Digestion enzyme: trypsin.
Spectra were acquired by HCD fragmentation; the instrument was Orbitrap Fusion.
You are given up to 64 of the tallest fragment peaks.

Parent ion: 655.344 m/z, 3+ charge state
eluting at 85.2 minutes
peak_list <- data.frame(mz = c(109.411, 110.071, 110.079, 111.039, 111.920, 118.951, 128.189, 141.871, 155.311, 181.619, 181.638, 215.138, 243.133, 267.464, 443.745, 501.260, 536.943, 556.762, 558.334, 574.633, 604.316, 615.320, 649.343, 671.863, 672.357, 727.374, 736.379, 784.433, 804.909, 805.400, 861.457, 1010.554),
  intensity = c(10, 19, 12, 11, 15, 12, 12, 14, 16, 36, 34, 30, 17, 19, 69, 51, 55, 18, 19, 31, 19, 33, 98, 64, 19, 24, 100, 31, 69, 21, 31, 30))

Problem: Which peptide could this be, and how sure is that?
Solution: ELLHELLDDGRDAQAIR (very strong, 99%)

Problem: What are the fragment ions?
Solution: {"immonium H": 110.071, "a2": 215.138, "b2": 243.133, "y8 2+": 443.745, "y9 2+": 501.260, "y14 3+": 536.943, "y5": 558.334, "y15 3+": 574.633, "b5-H2O": 604.316, "y11 2+": 615.320, "parent-H2O 3+": 649.343, "y12 2+": 671.863, "y13-H2O 2+": 727.374, "y13 2+": 736.379, "y14 2+": 804.909, "y15 2+": 861.457}